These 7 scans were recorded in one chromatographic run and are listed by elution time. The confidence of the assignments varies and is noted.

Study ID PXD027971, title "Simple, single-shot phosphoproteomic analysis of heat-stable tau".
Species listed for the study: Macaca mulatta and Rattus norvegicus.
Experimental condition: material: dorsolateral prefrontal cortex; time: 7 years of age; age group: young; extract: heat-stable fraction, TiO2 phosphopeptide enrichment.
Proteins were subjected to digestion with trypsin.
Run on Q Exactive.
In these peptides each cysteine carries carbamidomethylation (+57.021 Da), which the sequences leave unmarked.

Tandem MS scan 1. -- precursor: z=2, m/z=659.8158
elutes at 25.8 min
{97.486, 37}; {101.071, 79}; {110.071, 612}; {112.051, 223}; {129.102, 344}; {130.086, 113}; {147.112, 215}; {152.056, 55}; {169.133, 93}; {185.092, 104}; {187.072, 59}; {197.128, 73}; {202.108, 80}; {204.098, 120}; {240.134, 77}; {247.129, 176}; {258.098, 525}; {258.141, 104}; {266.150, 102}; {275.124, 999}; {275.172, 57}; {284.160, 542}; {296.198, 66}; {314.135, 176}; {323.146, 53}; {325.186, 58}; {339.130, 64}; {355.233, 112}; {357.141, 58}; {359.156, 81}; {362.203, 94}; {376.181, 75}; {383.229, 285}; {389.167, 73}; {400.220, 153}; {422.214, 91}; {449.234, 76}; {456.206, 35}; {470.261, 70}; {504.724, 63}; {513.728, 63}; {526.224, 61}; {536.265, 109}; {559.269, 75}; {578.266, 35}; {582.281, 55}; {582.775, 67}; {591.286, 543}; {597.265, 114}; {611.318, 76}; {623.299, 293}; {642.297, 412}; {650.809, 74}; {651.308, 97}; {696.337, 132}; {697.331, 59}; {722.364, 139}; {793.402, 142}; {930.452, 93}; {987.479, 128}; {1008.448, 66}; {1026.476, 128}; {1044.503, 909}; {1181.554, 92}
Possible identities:
1. HHGGHAVSSSSQK: confident, 99%
Fragment matches: 275.124 (b2), 1044.503 (y11), 110.071 (H immonium), 591.286 (y12 2+), 129.102 (y1-H2O), 623.299 (y6), 147.112 (y1), 247.129 (a2), 314.135 (b3-H2O), 793.402 (y8), 722.364 (y7), 696.337 (b7), 987.479 (y10), 597.265 (b6), 130.086 (y1-NH3), 536.265 (y5), 258.141 (y2-NH3), 651.308 (precursor-NH3 2+), 362.203 (y3), 930.452 (y9), 1181.554 (y12), 101.071 (Q immonium), 449.234 (y4), 650.809 (precursor-H2O 2+), 389.167 (b4), 582.775 (y12-NH3 2+), 513.728 (b11-H2O 2+), 526.224 (b5), 275.172 (y2), 582.281 (y12-H2O 2+), 323.146 (internal-GGHA)

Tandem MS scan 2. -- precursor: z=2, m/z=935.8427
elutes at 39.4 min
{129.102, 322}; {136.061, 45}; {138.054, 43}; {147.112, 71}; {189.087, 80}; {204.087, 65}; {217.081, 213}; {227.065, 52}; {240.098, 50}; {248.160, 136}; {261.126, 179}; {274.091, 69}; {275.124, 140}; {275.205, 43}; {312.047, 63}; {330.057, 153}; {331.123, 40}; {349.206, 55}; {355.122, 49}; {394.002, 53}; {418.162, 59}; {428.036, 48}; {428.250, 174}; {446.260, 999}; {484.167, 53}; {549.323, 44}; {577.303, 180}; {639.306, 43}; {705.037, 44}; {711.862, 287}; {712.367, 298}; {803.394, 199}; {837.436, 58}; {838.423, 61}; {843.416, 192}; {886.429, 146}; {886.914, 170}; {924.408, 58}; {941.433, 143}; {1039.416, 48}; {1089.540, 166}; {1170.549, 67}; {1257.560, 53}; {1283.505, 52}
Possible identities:
1. SENSSTQS[+79.9663]S[+79.9663]PEMPTTK: leaning, 70%
2. SENSS[+79.9663]TQSS[+79.9663]PEMPTTK: doubtful, 15%
3. SENSST[+79.9663]QSS[+79.9663]PEMPTTK: doubtful, 5%
Too few site-determining ions to place the modification firmly.
Fragment matches, assuming the first: 446.260 (y4), 129.102 (y1-H2O), 217.081 (b2), 803.394 (y7), 577.303 (y5), 428.250 (y4-H2O), 248.160 (y2), 189.087 (a2), 147.112 (y1), 349.206 (y3), 1039.416 (y9-H3PO4), 331.123 (b3)

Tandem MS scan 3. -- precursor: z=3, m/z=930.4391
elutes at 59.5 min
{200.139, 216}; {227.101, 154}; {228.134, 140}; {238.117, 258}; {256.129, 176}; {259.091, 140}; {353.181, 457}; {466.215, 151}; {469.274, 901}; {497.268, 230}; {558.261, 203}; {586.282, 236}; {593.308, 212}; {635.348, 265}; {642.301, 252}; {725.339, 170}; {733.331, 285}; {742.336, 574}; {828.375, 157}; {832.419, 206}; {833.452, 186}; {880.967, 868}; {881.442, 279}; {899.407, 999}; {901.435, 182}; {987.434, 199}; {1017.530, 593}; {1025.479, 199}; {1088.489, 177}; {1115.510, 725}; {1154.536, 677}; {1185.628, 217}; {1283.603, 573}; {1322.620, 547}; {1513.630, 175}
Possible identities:
1. ASDEKEPAAPASPAPSPAPSPTPS[+79.9663]PPQK: fairly confident, 90%
Fragment matches: 899.407 (b9), 469.274 (y4), 1115.510 (y10), 1154.536 (b12), 1017.530 (y10-H3PO4), 1283.603 (y12), 1322.620 (b14), 353.181 (internal-PASP), 733.331 (y6), 635.348 (y6-H3PO4), 238.117 (internal-PAS-H2O), 642.301 (y12 2+), 1185.628 (y12-H3PO4), 593.308 (y12-H3PO4 2+), 558.261 (y10 2+), 833.452 (y8-H3PO4), 256.129 (internal-PAS), 725.339 (y14-H2O 2+), 828.375 (b8), 227.101 (internal-EP), 466.215 (y8 2+)

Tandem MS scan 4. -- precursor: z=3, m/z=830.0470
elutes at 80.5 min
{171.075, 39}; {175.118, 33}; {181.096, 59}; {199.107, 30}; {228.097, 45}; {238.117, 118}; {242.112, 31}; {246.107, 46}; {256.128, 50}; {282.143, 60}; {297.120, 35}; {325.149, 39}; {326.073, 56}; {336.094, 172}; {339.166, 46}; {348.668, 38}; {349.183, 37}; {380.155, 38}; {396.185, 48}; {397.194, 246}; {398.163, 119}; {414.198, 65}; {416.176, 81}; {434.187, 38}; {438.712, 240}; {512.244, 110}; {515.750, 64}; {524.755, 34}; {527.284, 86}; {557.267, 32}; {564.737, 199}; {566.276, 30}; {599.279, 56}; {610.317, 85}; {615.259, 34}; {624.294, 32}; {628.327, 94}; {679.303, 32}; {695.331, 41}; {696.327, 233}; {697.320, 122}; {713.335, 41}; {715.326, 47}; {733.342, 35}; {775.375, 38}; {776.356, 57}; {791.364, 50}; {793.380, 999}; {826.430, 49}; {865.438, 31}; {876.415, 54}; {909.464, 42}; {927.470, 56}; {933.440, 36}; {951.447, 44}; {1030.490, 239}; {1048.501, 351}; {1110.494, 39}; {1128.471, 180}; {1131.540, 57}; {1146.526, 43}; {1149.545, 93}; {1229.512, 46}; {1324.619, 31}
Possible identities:
1. SGTSTPTTPGSTAITPGT[+79.9663]PPSYSSR: fairly confident, 90%
2. SGTSTPTTPGSTAIT[+79.9663]PGTPPSYSSR: doubtful, 5%
Too few site-determining ions to place the modification firmly.
Fragment matches, assuming the first: 793.380 (y7), 397.194 (y7 2+), 438.712 (y8-H3PO4 2+), 1030.490 (y10-H3PO4), 696.327 (y6), 564.737 (y10 2+), 1128.471 (y10), 336.094 (internal-PGT[+79.9663]), 238.117 (internal-TPG-H2O), 512.244 (y4), 527.284 (internal-PGSTAI), 416.176 (b5-H2O), 414.198 (internal-PGSTA), 515.750 (y10-H3PO4 2+), 282.143 (internal-PPS), 181.096 (internal-TP-H2O), 776.356 (y7-NH3), 1131.540 (y11-H3PO4), 599.279 (y5), 876.415 (y8-H3PO4), 256.128 (internal-TPG), 715.326 (b8-H2O), 246.107 (b3), 1229.512 (y11), 228.097 (b3-H2O), 1146.526 (b13), 775.375 (y7-H2O), 348.668 (y6 2+), 434.187 (b5), 349.183 (y3), 933.440 (y9-H3PO4), 733.342 (b8), 615.259 (y11 2+), 175.118 (y1), 679.303 (y6-NH3), 242.112 (internal-PGS), 199.107 (internal-TP), 566.276 (y11-H3PO4 2+)

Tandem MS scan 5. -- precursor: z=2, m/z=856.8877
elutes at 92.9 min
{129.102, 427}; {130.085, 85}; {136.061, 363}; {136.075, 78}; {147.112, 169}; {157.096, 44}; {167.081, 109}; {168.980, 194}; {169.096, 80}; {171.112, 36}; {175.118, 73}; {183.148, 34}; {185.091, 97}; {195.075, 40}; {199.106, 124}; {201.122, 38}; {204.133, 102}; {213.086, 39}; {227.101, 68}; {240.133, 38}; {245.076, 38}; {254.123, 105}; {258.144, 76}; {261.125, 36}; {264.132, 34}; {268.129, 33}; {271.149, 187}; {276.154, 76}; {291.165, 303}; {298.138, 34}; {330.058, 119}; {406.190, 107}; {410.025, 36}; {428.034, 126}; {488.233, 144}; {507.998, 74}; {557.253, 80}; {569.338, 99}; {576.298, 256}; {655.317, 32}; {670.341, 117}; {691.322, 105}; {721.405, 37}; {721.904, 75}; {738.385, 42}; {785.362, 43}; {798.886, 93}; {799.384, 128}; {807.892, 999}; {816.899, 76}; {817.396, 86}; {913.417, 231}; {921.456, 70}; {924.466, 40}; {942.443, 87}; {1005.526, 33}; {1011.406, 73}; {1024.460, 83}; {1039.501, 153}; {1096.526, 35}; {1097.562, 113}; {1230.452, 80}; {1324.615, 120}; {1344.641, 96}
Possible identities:
1. NRPTSIS[+79.9663]WDGLDSGK: tentative, 55%
2. NRPTS[+79.9663]ISWDGLDSGK: doubtful, 30%
3. NRPT[+79.9663]SISWDGLDSGK: doubtful, 15%
Too few site-determining ions to place the modification firmly.
Fragment matches, assuming the first: 807.892 (precursor-H3PO4 2+), 129.102 (y1-H2O), 291.165 (y3), 576.298 (y6), 271.149 (b2), 147.112 (y1), 199.106 (internal-PT), 1324.615 (b12-H3PO4), 406.190 (y4), 254.123 (b2-NH3), 691.322 (y7), 204.133 (y2), 1344.641 (y13-H3PO4), 130.085 (y1-NH3), 738.385 (b7-H3PO4), 924.466 (b8-H3PO4), 201.122 (internal-SI), 171.112 (internal-GL)

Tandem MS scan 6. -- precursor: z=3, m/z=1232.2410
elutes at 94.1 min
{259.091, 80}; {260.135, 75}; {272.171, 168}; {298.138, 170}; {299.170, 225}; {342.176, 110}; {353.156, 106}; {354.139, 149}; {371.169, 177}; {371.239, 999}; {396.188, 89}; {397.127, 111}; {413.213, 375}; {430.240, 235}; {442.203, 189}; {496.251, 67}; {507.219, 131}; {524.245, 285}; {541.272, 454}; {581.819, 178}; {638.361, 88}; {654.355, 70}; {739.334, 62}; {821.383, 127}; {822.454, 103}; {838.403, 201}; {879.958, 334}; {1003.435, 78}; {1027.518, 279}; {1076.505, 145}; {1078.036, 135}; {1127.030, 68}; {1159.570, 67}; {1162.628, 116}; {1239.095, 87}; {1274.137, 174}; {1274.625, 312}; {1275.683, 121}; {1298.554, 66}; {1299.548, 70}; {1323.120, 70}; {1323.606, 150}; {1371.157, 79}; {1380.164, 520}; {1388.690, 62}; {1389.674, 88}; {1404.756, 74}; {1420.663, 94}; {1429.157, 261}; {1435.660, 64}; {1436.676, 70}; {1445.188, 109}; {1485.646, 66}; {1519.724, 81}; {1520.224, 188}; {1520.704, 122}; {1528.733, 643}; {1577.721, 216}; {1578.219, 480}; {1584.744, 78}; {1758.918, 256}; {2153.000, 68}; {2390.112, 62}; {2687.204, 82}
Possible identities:
1. VAQNQPAEPDASAYTPES[+79.9663]PQEELPSRPAPADVPR: confident, 99%
Fragment matches: 371.239 (y3), 1528.733 (y29-H3PO4 2+), 1380.164 (y26-H3PO4 2+), 1578.219 (y29 2+ 13C), 541.272 (b5), 413.213 (b4), 879.958 (y16 2+), 524.245 (b5-NH3), 1027.518 (y19-H3PO4 2+), 1429.157 (y26 2+), 1758.918 (y16), 299.170 (b3), 1577.721 (y29 2+), 838.403 (b8), 442.203 (internal-AQNQ), 581.819 (y11 2+), 371.169 (internal-QNQ), 298.138 (internal-PAE), 272.171 (y2), 1076.505 (y19 2+), 1078.036 (y20-H3PO4 2+), 821.383 (b8-NH3), 1520.704 (b29-H3PO4 2+), 1162.628 (y11), 396.188 (b4-NH3), 638.361 (y12 2+), 259.091 (internal-EE), 1404.756 (y13), 1436.676 (b27-H3PO4 2+), 654.355 (y6), 1323.120 (y24 2+), 1127.030 (y20 2+), 1159.570 (y21-H3PO4 2+), 1485.646 (b27 2+)

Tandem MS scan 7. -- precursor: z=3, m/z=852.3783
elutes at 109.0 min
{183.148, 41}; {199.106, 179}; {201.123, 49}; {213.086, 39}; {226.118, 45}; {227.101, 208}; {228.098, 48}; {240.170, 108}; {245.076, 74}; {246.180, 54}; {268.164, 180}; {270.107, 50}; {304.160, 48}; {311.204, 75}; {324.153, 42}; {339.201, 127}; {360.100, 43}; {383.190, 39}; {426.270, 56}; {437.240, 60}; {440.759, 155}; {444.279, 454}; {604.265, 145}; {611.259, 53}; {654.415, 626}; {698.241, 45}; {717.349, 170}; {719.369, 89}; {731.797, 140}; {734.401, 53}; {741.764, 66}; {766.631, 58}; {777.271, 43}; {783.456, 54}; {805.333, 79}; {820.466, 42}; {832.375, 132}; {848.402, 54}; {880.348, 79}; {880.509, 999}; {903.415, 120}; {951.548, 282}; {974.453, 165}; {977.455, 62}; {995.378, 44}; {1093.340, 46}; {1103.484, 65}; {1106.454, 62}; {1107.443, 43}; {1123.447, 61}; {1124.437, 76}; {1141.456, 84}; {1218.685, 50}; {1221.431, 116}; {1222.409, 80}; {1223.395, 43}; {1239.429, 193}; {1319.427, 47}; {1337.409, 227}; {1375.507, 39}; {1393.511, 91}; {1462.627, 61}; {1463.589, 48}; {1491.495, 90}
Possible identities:
1. KGSS[+79.9663]EES[+79.9663]LDEDPGLAPEPLPTVK: tentative, 50%
2. KGS[+79.9663]SEES[+79.9663]LDEDPGLAPEPLPTVK: tentative, 40%
3. KGS[+79.9663]S[+79.9663]EESLDEDPGLAPEPLPTVK: doubtful, 5%
Too few site-determining ions to place the modification firmly.
Fragment matches, assuming the first: 880.509 (y8), 654.415 (y6), 444.279 (y4), 951.548 (y9), 1337.409 (b11), 227.101 (internal-PE), 1239.429 (b11-H3PO4), 268.164 (internal-PGL), 199.106 (internal-PT), 440.759 (y8 2+), 339.201 (internal-PGLA), 1393.511 (b13-H3PO4), 1491.495 (b13), 880.348 (b8-H3PO4), 245.076 (internal-DE), 437.240 (internal-PEPL), 426.270 (y4-H2O), 246.180 (y2), 783.456 (y7), 270.107 (internal-DPG), 201.123 (internal-TV), 1093.340 (b9), 698.241 (b6), 360.100 (internal-DED), 324.153 (internal-PEP), 213.086 (internal-DP), 383.190 (internal-DPGL)